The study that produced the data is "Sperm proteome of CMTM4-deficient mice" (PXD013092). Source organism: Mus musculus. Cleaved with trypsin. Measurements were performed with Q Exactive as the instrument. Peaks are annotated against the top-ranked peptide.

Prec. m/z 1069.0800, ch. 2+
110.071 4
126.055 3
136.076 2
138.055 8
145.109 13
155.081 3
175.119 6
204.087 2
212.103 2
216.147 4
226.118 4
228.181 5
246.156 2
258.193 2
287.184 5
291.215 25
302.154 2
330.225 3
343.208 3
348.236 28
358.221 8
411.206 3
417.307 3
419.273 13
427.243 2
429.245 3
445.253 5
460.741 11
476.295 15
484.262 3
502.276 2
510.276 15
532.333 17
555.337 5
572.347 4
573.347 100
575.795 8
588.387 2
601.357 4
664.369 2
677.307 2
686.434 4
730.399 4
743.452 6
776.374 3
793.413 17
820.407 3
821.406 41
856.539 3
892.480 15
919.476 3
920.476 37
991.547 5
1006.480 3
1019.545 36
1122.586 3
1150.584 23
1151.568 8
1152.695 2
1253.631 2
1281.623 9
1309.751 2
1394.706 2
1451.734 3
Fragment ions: 291.215 [y1+] | 348.236 [y2+] | 419.273 [y3+] | 476.295 [y4+] | 573.347 [y5+] | 686.434 [y6+] | 743.452 [y7+] | 856.539 [y8+] | 417.307 [b1+] | 532.333 [b2+] | 821.406 [b4+] | 920.476 [b5+] | 1019.545 [b6+] | 1150.584 [b7+] | 1281.623 [b8+] | 1394.706 [b9+] | 1451.734 [b10+] | 330.225 [y2-H2O+] | 664.369 [a3+] | 793.413 [a4+] | 892.480 [a5+] | 991.547 [a6+] | 1122.586 [a7+] | 1253.631 [a8+] | 155.081 [internal PG] | 226.118 [internal PGA] | 302.154 [internal MIG] | 145.109 [whole tag]
Peptide: [iTRAQ4plex]-K[iTRAQ4plex]DC[Carbamidomethyl]EVVMMIGLPGAGK[iTRAQ4plex] (very high)
PTMs: an iTRAQ 4-plex tag on the N-terminus, an iTRAQ 4-plex tag on K1, carbamidomethylation on C3 and an iTRAQ 4-plex tag on K16
Precursor error: -0.8 ppm
Share of listed intensity explained: 74%
From protein: Heterogeneous nuclear ribonucleoprotein U (Hnrnpu, Q8VEK3)
Residues: 471-486
Taxon: Mus musculus
Order not fixed by the main ion series: C3-E4